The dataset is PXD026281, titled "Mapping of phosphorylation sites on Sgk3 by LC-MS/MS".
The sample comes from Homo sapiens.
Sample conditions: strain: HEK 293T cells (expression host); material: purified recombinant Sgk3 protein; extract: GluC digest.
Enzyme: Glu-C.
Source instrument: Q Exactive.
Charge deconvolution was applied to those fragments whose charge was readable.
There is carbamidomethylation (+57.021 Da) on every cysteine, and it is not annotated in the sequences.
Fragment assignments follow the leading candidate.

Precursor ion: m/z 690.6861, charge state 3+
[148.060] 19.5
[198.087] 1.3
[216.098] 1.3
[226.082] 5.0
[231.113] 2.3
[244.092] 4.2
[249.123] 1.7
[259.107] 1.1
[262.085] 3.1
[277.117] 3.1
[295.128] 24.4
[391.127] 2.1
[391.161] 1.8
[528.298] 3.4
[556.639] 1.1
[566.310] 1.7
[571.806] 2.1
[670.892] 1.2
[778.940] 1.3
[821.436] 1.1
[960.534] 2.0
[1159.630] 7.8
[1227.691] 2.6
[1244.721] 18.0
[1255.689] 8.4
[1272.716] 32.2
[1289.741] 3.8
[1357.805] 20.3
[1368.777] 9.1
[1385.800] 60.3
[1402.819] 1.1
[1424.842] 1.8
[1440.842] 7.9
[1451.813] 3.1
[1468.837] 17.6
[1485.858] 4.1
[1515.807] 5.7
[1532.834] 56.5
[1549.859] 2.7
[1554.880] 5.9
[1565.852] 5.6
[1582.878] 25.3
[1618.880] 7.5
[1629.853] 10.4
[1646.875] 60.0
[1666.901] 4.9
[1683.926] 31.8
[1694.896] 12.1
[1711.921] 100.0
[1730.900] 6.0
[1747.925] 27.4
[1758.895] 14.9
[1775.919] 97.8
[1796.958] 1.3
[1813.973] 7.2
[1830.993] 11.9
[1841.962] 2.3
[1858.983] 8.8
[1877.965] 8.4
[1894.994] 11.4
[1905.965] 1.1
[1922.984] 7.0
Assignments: 148.06 (y1) | 295.13 (y2) | 960.53 (b8) | 1159.63 (b10) | 1272.72 (b11) | 1385.80 (b12) | 1532.83 (b13) | 1646.88 (b14) | 1775.92 (b15) | 1922.98 (b16) | 277.12 (y2-H2O) | 571.81 (b10-NH3(2+)) | 1255.69 (b11-NH3) | 1368.78 (b12-NH3) | 1468.84 (b13-CH4SO) | 1515.81 (b13-NH3) | 1582.88 (b14-CH4SO) | 1629.85 (b14-NH3) | 1711.92 (b15-CH4SO) | 1758.90 (b15-NH3) | 1858.98 (b16-CH4SO) | 1905.97 (b16-NH3) | 1244.72 (a11) | 1357.81 (a12) | 1618.88 (a14) | 1747.93 (a15) | 1894.99 (a16) | 216.10 (internal-NE-CO) | 226.08 (internal-NE-H2O) | 244.09 (internal-NE) | 262.09 (internal-M(ox)N) | 391.13 (internal-M(ox)NE) | 391.16 (internal-NEF)
Possible identities:
  KGLYRRGEAQLLM(ox)NEFE | 99%
Mods: oxidation on M13
Formula: C90H144N26O28S
Theoretical neutral mass: 2069.0364 Da
Intensity explained: 83%
Bonds covered: 8 of 16
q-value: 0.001
Observed mass: 2069.036 Da